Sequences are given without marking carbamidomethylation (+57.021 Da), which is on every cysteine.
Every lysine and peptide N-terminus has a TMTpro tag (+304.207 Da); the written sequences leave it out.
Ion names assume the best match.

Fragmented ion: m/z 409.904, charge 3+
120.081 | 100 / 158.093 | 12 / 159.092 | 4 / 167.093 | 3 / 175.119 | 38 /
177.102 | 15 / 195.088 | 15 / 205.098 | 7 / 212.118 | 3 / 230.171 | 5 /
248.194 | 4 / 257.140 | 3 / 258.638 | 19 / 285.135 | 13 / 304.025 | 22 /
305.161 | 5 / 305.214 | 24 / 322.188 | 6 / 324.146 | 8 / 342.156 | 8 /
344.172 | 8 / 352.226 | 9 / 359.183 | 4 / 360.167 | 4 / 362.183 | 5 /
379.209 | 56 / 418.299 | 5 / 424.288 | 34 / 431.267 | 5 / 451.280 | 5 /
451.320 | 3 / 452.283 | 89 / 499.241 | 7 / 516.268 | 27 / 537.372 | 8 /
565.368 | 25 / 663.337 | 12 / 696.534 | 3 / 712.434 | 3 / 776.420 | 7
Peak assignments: 175.119: y1 +R, 322.188: y2 +F, 379.209: y3 +G, 516.268: y4 +H, 258.638: y4²⁺, 663.337: y5 +F, 776.420: y6 +L, 452.283: b1 +F, 565.368: b2 +L, 712.434: b3 +F, 158.093: y1-NH3, 305.161: y2-NH3, 362.183: y3-NH3, 499.241: y4-NH3, 424.288: a1, 537.372: a2, 167.093: internal HG-CO, 177.102: internal GF-CO, 195.088: internal HG, 205.098: internal GF, 257.140: internal FH-CO, 285.135: internal FH, 342.156: internal FHG, 120.081: imm. F, 305.214: tag ion
Candidate: FLFHGFR
Confidence in the match: near certain
Other contenders: n/a
Mods: only the fixed ones | Formula: C55[13C]7H87N13[15N]2O11 | Calculated monoisotopic mass: 1226.6885 Da | Explained intensity: 85% | Backbone bonds with an ion: 6 of 6 | Taxon: Rattus norvegicus | Neutral mass: 1226.690 Da | Order taken from the database: none

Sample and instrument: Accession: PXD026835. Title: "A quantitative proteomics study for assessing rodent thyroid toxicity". This one is from Rattus norvegicus. Male Wistar rats were fed the direct thyroid toxicant propylthiouracil or the indirect toxicant phenytoin at two doses for 2 or 4 weeks, or 4 weeks plus 2 weeks recovery, with vehicle-diet controls, to study thyroid toxicity by multi-omics. Liver and thyroid proteomes were measured in TMTpro 16-plex mixes, each combining treatment groups, controls and a pooled reference. The runs here are the two fractions of one liver TMT mix. Tissue lysed in RIPA buffer with inhibitors; SP3 digestion with trypsin; TMTpro 16-plex labelling; two fractions; nano-LC (UltiMate 3000, NanoMate ESI) on Q Exactive HF, top-15 data-dependent acquisition. Conditions of this sample: strain: Wistar (RjHan:WI), male; material: liver; fraction: 1. Protein cleavage by trypsin. Measured on Q Exactive HF (HCD).